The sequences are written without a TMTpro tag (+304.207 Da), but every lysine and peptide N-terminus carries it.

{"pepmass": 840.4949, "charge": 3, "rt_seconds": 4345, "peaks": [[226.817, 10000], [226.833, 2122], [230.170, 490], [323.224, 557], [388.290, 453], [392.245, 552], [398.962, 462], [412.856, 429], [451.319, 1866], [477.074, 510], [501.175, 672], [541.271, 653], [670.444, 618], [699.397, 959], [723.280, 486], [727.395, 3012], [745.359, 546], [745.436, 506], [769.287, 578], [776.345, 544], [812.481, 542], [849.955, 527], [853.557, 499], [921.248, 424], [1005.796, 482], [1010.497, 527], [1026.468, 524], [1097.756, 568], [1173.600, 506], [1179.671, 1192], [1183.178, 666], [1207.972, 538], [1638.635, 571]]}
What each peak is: 451.32: y(1) | 1097.76: y(4) | 670.44: y(6)^2+ | 392.25: b(1) | 1010.50: b(7)
Candidate: SVETSSDAVIETLKK - fairly high
Modified residues: only the fixed ones
Chemical formula: C92[13C]21H194N20[15N]6O36
Monoisotopic mass: 2518.4676 Da
Precursor error: -1.9 ppm
Backbone bonds with an ion: 5 of 14
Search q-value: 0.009

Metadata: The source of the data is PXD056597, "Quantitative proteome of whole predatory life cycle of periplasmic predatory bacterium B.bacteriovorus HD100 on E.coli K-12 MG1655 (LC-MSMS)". The analysed material came from Bdellovibrio bacteriovorus HD100. Recorded for this sample: strain: HD100 and K-12 MG1655; material: cell pellet; genotype: wild type; medium: Ca/HEPES buffer. Protein digestion was performed with trypsin. Acquisition instrument: Orbitrap Fusion Lumos.